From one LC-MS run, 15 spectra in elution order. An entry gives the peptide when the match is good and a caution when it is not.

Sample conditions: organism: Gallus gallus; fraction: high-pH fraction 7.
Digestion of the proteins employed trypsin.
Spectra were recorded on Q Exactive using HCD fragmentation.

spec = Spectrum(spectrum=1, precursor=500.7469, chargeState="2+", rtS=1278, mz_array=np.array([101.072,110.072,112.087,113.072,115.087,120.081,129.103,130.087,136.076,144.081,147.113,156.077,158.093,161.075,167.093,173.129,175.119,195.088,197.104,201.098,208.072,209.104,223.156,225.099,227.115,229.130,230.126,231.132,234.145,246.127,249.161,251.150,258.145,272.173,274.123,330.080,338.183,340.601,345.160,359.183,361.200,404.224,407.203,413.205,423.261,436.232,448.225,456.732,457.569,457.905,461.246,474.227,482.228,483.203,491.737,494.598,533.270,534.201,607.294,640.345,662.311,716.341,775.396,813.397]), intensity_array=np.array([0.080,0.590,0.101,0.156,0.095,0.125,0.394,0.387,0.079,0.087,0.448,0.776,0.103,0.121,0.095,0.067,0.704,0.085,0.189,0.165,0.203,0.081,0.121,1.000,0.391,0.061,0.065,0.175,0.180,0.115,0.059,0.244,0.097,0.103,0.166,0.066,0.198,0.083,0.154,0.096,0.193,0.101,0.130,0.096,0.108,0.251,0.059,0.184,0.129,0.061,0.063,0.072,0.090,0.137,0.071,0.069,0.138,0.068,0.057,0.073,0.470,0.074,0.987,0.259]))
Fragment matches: 175.119 y1 +R, 404.224 y3 +TQ, 533.270 y4 +E, 662.311 y5 +E, 775.396 y6 +L, 456.732 y7^2 +H, 225.099 b2 +SH, 338.183 b3 +L, 158.093 y1-17, 197.104 a2, 491.737 parent-17^2, 101.072 imm. Q, 110.072 imm. H, 112.087 imm. R-17
Proposed peptides:
- SHLEETQR via the M+1 peak 0.99
Organism: Gallus gallus
Stretches of unproven order: T6-Q7

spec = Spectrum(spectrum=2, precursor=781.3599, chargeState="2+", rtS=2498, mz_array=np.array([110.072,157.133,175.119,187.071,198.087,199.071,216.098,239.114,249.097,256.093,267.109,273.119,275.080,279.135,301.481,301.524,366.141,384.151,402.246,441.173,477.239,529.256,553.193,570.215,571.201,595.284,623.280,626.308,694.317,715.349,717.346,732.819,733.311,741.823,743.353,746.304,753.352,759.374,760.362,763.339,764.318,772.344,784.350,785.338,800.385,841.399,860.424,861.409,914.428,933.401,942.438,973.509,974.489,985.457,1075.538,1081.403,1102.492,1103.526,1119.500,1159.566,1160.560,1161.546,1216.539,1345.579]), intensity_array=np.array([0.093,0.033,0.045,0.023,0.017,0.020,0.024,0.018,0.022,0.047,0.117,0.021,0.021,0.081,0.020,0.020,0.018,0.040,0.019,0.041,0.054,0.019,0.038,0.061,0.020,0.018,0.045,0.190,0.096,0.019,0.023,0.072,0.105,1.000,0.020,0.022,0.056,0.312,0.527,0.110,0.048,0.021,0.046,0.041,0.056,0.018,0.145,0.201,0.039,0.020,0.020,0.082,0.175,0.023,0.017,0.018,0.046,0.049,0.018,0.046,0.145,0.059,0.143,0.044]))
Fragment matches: 175.119 y1 +R, 477.239 y4 +SQS, 760.362 y7 +PAN[Deamidated], 861.409 y8 +T, 974.489 y9 +L, 1103.526 y10 +E, 1160.560 y11 +G, 187.071 b2 +EG, 256.093 b3-18, 384.151 b4-18, 441.173 b5-18, 570.215 b6-18, 571.201 b6-17, 784.350 b8-18, 785.338 b8-17, 772.344 parent-18^2, 273.119 int(GSQ)
Proposed peptides:
- EGSQGELTPAN[Deamidated]SQSR 0.95
Stretches of unproven order: E1-G2, S3-Q4, P9-N11, S12-S14

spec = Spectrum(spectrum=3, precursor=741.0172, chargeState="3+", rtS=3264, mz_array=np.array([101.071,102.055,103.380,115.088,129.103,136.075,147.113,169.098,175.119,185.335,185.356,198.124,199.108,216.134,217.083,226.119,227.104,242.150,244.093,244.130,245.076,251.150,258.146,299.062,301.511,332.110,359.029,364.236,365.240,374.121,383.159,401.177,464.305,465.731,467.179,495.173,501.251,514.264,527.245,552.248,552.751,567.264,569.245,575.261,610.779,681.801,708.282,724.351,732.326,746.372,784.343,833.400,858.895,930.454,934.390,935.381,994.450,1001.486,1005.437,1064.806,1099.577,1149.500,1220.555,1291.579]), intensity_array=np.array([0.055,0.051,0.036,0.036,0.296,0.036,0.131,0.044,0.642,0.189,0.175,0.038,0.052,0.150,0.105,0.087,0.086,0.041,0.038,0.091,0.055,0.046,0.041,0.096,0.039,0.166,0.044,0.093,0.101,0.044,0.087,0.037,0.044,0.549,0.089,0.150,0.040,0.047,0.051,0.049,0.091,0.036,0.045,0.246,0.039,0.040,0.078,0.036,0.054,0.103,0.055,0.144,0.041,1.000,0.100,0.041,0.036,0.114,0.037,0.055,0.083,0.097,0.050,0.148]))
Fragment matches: 147.113 y1 +K, 746.372 y7, 833.400 y8 +S, 930.454 y9 +P, 465.731 y9^2, 1001.486 y10 +A, 501.251 y10^2, 216.134 b2 +SK, 575.261 b13^2, 1220.555 b14 +A, 610.779 b14^2, 1291.579 b15 +A, 129.103 y1-18, 258.146 y2-18, 994.450 y22-18^2, 198.124 b2-18, 199.108 b2-17, 169.098 int(PA), 227.104 int(PE), 244.093 int(NE), 102.055 imm. E
Proposed peptides:
- SKPEPAVN[Ammonia-loss]GGGGDAAPSGNEVAEK 0.30

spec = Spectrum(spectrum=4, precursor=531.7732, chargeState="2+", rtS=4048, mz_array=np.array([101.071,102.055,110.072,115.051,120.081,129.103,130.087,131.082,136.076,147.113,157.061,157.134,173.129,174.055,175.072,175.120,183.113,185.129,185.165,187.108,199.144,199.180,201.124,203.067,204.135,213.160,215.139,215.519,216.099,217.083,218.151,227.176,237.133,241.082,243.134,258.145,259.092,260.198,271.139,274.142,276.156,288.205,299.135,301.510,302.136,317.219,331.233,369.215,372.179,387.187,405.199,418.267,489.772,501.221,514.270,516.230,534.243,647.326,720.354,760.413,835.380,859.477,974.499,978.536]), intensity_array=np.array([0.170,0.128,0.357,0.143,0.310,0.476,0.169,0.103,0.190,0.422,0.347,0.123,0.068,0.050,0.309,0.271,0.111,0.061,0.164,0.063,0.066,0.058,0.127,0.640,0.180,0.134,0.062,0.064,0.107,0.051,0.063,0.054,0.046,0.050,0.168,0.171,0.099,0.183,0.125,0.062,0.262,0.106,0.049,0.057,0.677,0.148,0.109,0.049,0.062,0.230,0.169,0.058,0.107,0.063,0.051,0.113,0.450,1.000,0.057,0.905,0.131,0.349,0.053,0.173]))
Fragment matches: 147.113 y1 +K, 276.156 y2 +E, 405.199 y3 +E, 534.243 y4 +E, 647.326 y5 +L, 760.413 y6 +L, 859.477 y7 +V, 974.499 y8 +D, 203.067 b2 +SD, 302.136 b3 +V, 129.103 y1-18, 130.087 y1-17, 258.145 y2-18, 387.187 y3-18, 516.230 y4-18, 175.072 a2, 274.142 a3, 185.165 int(VL-28), 199.180 int(LL-28), 213.160 int(VL), 215.139 int(LE-28), 227.176 int(LL), 241.082 int(EE-18), 243.134 int(LE), 259.092 int(EE), 372.179 int(LEE), 501.221 int(LEEE), 102.055 imm. E
Proposed peptides:
- SDVLLEEEK via the M+1 peak 0.99
Organism: Gallus gallus
Stretches of unproven order: none

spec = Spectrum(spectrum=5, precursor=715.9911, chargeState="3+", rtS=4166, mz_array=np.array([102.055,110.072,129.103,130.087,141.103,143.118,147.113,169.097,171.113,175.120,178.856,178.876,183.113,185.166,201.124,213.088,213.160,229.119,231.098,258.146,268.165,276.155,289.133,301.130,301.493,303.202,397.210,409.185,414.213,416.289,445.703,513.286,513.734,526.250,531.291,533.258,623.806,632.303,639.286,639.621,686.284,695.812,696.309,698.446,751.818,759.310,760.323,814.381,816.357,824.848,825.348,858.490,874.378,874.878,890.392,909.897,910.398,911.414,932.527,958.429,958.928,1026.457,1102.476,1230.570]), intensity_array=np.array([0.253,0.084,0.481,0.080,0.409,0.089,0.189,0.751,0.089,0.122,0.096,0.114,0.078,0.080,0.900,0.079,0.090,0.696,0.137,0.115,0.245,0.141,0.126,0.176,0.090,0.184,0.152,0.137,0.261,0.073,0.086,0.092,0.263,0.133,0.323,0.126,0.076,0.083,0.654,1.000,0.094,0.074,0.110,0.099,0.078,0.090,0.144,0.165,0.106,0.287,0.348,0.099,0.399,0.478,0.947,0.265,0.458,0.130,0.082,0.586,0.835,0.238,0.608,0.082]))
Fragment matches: 147.113 y1 +K, 276.155 y2 +E, 533.258 y4 +QE, 890.392 y7 +PME, 445.703 y7^2, 1102.476 y9 +PD, 1230.570 y10 +K, 695.812 y11^2 +C[Carbamidomethyl], 760.323 y12^2 +E, 824.848 y13^2 +E, 874.378 y14^2 +V, 909.897 y15^2 +A, 958.429 y16^2 +P, 639.286 y16^3, 229.119 b2 +VE, 397.210 b4 +PA, 129.103 y1-18, 130.087 y1-17, 258.146 y2-18, 751.818 y12-17^2, 201.124 a2, 268.165 int(PAV), 526.250 int(PAVEE), 686.284 int(PAVEEC[Carbamidomethyl]), 102.055 imm. E, 639.621 y16^3 M+1, 696.309 y11^2 M+1, 825.348 y13^2 M+1, 874.878 y14^2 M+1, 910.398 y15^2 M+1, 958.928 y16^2 M+1
Proposed peptides:
- VEPAVEEC[Carbamidomethyl]KPDPMEQEEK via the M+2 peak 0.99
Organism: Gallus gallus
Stretches of unproven order: V1-E2, P10-D11, P12-E14, Q15-E16

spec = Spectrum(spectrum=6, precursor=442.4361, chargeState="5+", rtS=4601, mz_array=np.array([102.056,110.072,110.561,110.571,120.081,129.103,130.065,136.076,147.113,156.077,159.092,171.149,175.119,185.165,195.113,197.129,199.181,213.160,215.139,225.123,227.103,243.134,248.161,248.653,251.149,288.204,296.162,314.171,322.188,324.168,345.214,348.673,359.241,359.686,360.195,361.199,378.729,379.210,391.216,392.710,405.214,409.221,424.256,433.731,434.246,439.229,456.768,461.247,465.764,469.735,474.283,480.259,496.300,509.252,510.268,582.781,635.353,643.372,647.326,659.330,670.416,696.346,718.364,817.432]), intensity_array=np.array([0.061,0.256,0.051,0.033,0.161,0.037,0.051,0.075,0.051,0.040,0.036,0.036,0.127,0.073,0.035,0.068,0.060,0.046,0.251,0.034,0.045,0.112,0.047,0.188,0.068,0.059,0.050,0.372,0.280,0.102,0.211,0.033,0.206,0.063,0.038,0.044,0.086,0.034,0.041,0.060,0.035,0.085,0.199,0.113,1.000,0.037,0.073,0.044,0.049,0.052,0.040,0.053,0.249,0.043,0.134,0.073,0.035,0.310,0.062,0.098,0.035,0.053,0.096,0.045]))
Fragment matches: 175.119 y1 +R, 439.229 y3 +YT, 510.268 y4 +A, 647.326 y5 +H, 324.168 y5^2, 718.364 y6 +A, 359.686 y6^2, 817.432 y7 +V, 409.221 y7^2, 465.764 y8^2 +L, 635.353 y11^2 +PEL, 251.149 b2 +IH, 405.214 b7^2, 469.735 b8^2 +E, 582.781 b10^2 +PE, 509.252 b9-18^2, 379.210 int(VAHA), 102.056 imm. E, 110.072 imm. H, 136.076 imm. Y
Proposed peptides:
- IHHVGQHEPELLVAHAYTR via the M+1 peak 0.99
Organism: Gallus gallus
Stretches of unproven order: I1-H2, H3-H7, P9-E10, Y17-T18

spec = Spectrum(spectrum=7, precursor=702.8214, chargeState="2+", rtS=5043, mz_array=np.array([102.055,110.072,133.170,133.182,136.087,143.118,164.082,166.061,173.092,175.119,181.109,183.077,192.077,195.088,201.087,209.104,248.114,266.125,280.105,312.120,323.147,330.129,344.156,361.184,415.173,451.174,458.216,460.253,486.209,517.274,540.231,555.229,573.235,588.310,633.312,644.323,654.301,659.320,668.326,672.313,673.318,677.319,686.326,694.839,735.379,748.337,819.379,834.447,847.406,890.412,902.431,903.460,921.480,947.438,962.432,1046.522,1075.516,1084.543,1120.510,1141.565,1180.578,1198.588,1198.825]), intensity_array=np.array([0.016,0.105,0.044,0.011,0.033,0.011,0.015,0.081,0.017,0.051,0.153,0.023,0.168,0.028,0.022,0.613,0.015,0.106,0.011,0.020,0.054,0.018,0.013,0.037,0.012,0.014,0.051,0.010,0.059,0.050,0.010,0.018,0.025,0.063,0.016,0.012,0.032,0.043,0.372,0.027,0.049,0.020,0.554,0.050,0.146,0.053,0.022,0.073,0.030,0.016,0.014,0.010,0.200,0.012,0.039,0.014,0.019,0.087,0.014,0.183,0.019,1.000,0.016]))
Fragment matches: 633.312 y5, 748.337 y6 +N[Deamidated], 847.406 y7 +V, 962.432 y8 +D, 1075.516 y9 +L, 201.087 b2 +EA, 330.129 b3 +E, 183.077 b2-18, 312.120 b3-18, 540.231 b5-18, 102.055 a1, 173.092 a2
Proposed peptides:
- EAELDVN[Deamidated]EELDK 0.60

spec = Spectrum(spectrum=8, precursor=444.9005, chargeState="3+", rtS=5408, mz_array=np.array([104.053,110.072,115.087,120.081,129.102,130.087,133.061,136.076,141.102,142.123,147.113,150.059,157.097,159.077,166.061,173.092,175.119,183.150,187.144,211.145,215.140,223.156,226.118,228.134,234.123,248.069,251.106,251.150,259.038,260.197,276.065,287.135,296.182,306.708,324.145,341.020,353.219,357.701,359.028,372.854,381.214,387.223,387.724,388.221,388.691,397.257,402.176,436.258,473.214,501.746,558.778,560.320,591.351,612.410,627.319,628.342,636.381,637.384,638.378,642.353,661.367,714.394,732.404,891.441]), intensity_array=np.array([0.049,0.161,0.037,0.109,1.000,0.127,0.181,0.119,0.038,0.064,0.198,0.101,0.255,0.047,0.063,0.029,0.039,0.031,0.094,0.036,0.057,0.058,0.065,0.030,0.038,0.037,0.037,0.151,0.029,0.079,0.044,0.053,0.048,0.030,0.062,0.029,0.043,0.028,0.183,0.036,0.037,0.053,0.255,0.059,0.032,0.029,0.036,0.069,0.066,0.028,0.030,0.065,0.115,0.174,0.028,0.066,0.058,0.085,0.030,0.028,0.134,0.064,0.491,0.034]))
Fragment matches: 147.113 y1 +K, 260.197 y2 +L, 397.257 y3 +H, 891.441 y7, 558.778 y9^2 +PQ, 372.854 y9^3, 215.140 b2 +LT, 129.102 y1-18, 130.087 y1-17, 187.144 a2, 104.053 imm. M, 110.072 imm. H, 136.076 imm. Y
Proposed peptides:
- LTPQEAYMHLK via the M+2 peak 0.70

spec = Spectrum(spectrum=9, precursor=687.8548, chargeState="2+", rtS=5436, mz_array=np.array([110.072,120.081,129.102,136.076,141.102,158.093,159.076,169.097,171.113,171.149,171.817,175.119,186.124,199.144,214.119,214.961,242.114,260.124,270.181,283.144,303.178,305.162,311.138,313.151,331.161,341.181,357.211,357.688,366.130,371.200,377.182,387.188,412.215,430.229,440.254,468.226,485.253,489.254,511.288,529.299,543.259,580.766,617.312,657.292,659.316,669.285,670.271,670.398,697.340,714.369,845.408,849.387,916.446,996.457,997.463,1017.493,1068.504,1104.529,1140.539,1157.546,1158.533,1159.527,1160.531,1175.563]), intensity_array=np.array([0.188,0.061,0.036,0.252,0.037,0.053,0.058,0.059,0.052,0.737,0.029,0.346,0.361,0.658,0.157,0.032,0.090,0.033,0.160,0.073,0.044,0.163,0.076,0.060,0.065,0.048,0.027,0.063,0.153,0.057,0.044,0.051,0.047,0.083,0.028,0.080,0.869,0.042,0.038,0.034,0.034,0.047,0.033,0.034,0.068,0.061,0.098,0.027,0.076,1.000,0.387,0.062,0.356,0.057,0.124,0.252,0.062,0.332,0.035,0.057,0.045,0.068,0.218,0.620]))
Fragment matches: 175.119 y1 +R, 303.178 y2 +Q, 489.254 y3 +W, 617.312 y4 +Q, 714.369 y5 +P, 845.408 y6 +M, 916.446 y7 +A, 1017.493 y8 +T, 1104.529 y9 +S, 1175.563 y10 +A, 199.144 b2 +VV, 270.181 b3 +A, 357.211 b4 +S, 529.299 b6 +TA, 158.093 y1-17, 697.340 y5-17, 1157.546 y10-18, 1158.533 y10-17, 440.254 b5-18, 511.288 b6-18, 171.149 a2, 159.076 int(AS), 171.113 int(VA), 242.114 int(AST-18), 260.124 int(AST), 331.161 int(ASTA), 1159.527 y10-17 M+1
Proposed peptides:
- VVASTAMPQWQR via the M+1 peak 0.99
Organism: Gallus gallus
Stretches of unproven order: none

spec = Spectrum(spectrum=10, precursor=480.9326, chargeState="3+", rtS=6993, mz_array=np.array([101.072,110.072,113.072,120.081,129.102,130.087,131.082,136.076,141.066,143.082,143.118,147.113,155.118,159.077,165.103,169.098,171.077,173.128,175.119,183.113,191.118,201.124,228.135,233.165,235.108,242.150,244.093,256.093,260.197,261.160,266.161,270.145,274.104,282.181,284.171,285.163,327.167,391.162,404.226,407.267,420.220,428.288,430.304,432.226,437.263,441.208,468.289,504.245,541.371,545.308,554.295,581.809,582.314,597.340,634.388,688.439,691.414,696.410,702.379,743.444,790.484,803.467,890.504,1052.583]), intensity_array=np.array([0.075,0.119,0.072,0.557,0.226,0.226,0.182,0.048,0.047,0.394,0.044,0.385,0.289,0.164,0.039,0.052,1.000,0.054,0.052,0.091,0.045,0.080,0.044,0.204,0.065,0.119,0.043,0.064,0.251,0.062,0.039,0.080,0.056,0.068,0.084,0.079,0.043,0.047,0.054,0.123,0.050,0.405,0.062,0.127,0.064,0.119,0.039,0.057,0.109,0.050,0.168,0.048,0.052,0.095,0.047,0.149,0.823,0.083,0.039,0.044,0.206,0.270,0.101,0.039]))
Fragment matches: 147.113 y1 +K, 284.171 y2 +H, 468.289 y4 +AL, 597.340 y5 +E, 696.410 y6 +V, 1052.583 y9 +DLQ, 261.160 b2 +LF, 504.245 b4 +QD, 129.102 y1-18, 130.087 y1-17, 266.161 y2-18, 404.226 y7-17^2, 581.809 y10-18^2, 582.314 y10-17^2, 233.165 a2, 391.162 int(FQD), 101.072 imm. Q, 110.072 imm. H, 120.081 imm. F
Proposed peptides:
- LFQDLQVEALHK 0.99
Stretches of unproven order: L1-F2, L5-Q6, A9-L10

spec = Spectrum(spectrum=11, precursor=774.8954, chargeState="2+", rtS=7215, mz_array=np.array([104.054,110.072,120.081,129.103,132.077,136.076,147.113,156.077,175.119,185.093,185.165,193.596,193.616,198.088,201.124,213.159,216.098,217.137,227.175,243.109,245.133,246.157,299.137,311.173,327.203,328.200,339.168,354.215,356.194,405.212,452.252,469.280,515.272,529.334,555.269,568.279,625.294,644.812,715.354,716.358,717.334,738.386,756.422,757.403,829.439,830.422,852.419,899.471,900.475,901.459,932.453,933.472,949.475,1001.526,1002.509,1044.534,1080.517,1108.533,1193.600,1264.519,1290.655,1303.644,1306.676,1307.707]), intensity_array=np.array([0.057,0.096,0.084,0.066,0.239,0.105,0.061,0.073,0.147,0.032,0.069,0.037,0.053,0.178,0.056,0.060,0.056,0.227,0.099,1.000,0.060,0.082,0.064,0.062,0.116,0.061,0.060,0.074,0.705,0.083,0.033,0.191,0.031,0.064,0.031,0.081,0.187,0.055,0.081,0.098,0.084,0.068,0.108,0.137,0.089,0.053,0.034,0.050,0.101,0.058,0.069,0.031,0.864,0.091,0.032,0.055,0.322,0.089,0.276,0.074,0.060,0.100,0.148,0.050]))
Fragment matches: 147.113 y1 +K, 405.212 y4 +GSN, 568.279 y5 +Y, 625.294 y6 +G, 738.386 y7 +I, 852.419 y8 +N, 949.475 y9 +P, 1080.517 y10 +M, 1193.600 y11 +L, 1306.676 y12 +I, 243.109 b2 +[Carbamidomethyl]-GQ, 356.194 b3 +I, 469.280 b4 +L, 129.103 y1-18, 932.453 y9-17, 339.168 b3-17, 452.252 b4-17, 328.200 a3, 217.137 int(LM-28), 227.175 int(IL), 245.133 int(LM), 104.054 imm. M, 136.076 imm. Y
Proposed peptides:
- [Carbamidomethyl]-GQILMPNIGYGSNK 0.70

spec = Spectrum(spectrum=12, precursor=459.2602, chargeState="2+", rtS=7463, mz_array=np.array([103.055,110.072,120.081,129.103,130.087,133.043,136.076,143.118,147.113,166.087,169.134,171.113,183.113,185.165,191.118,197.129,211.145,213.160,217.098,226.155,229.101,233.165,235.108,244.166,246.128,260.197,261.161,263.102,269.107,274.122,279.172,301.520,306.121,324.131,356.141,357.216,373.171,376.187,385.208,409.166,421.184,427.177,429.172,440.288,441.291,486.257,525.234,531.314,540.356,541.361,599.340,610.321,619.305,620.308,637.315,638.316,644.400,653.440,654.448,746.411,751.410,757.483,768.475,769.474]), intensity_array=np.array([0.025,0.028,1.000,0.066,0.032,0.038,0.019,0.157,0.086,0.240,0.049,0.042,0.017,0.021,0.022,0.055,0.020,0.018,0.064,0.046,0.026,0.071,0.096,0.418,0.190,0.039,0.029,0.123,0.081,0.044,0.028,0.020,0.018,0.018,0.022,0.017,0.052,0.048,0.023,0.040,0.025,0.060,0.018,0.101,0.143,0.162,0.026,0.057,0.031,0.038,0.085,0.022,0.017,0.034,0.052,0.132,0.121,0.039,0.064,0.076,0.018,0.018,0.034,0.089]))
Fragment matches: 147.113 y1 +K, 260.197 y2 +L, 531.314 y5 +GDV, 644.400 y6 +L, 757.483 y7 +L, 274.122 b2 +C[Carbamidomethyl]L, 129.103 y1-18, 130.087 y1-17, 133.043 a1, 246.128 a2
Proposed peptides:
- C[Carbamidomethyl]LLGDVLK 0.80

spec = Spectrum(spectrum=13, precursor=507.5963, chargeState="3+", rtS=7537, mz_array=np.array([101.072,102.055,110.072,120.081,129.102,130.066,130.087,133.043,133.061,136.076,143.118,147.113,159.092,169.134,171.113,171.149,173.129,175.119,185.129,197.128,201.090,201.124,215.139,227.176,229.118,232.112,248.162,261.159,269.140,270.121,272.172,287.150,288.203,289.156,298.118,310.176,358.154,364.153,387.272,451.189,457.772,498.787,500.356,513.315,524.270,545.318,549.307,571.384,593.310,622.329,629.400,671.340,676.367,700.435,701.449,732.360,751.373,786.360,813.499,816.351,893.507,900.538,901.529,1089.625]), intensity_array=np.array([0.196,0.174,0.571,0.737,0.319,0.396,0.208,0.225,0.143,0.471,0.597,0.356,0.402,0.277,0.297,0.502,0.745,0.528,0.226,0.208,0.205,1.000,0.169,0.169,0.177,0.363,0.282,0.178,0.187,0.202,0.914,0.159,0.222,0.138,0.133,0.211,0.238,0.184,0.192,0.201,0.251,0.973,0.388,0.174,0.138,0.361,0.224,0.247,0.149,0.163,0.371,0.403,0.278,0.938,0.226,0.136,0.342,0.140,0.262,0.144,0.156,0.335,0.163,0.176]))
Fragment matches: 147.113 y1 +K, 310.176 y2 +Y, 524.270 y4 +DV, 671.340 y5 +F, 201.124 b2 +SL, 622.329 b6, 751.373 b7 +E, 129.102 y1-18, 130.087 y1-17, 173.129 a2, 102.055 imm. E, 110.072 imm. H, 120.081 imm. F, 136.076 imm. Y
Proposed peptides:
- SLHLGNEVFDVYK 0.99
Stretches of unproven order: S1-L2, H3-N6, D10-V11

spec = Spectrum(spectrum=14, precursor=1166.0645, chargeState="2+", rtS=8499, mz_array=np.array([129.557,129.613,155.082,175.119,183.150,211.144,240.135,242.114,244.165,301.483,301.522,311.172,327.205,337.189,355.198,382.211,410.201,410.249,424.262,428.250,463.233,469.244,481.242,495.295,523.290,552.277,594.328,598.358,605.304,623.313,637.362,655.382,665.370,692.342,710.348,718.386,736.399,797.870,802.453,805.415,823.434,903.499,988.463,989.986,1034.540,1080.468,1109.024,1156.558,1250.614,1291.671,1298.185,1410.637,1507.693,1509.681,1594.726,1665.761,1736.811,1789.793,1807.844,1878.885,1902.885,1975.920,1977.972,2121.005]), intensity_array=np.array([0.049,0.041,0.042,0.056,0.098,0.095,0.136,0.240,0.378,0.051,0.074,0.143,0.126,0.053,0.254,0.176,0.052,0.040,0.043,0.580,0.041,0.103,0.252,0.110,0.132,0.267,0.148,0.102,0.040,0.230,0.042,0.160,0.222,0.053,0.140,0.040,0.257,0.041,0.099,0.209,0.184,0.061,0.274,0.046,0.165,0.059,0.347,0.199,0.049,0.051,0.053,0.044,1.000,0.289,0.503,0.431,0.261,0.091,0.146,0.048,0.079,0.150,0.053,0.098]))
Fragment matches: 244.165 y2 +PK, 428.250 y4 +PS, 598.358 y6 +GL, 655.382 y7 +G, 802.453 y8 +F, 903.499 y9 +T, 1034.540 y10 +M, 1250.614 y12 +TD, 1410.637 y13 +C[Carbamidomethyl], 1507.693 y14 +P, 1594.726 y15 +S, 797.870 y15^2, 1665.761 y16 +A, 1736.811 y17 +A, 1807.844 y18 +A, 1878.885 y19 +A, 1975.920 y20 +P, 988.463 y20^2, 1109.024 y23^2 +PGS, 211.144 b2 +IP, 355.198 b4 +GS, 523.290 b6 +PA, 594.328 b7 +A, 665.370 b8 +A, 736.399 b9 +A, 823.434 b10 +S, 1789.793 b19, 1902.885 b20 +L, 637.362 y7-18, 337.189 b4-18, 718.386 b9-18, 805.415 b10-18, 183.150 a2, 327.205 a4, 495.295 a6, 1156.558 parent-18^2, 155.082 int(PG), 240.135 int(PAA), 242.114 int(PGS), 311.172 int(PAAA), 382.211 int(PAAAA), 469.244 int(PAAAAS), 481.242 int(PGSPAA)
Proposed peptides:
- IPGSPAAAASPC[Carbamidomethyl]TDMTFGGLPSPK via the M+1 peak 0.99
Organism: Gallus gallus
Stretches of unproven order: G3-S4, T13-D14, P21-S22, P23-K24

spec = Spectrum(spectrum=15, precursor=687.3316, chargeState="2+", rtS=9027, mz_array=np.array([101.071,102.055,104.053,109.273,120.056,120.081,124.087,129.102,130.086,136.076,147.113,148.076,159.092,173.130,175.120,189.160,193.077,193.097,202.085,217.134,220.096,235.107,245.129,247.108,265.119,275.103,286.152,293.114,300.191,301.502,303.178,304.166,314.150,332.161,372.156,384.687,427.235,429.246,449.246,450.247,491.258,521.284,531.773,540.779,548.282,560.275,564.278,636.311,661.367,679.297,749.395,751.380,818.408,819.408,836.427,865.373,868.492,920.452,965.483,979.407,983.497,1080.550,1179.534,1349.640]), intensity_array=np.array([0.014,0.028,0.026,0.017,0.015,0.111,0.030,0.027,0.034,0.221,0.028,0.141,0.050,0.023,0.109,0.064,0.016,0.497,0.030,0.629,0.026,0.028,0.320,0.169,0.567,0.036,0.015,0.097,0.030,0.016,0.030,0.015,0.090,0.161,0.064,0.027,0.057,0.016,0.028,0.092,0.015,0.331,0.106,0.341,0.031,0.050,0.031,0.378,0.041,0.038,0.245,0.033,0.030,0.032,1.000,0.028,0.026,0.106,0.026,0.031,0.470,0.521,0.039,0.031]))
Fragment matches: 175.120 y1 +R, 303.178 y2 +Q, 450.247 y3 +F, 521.284 y4 +A, 636.311 y5 +D, 749.395 y6 +L, 836.427 y7 +S, 983.497 y8 +F, 1080.550 y9 +P, 540.779 y9^2, 293.114 b2 +EY, 286.152 y2-17, 819.408 y7-17, 965.483 y8-18, 531.773 y9-18^2, 275.103 b2-18, 372.156 b3-18, 102.055 a1, 265.119 a2, 217.134 int(PF-28), 235.107 int(FS), 245.129 int(PF), 314.150 int(PFS-18), 332.161 int(PFS), 560.275 int(PFSLD), 101.071 imm. Q, 120.081 imm. F, 136.076 imm. Y
Proposed peptides:
- EYPFSLDAFQR via the M+1 peak 0.99
Stretches of unproven order: E1-Y2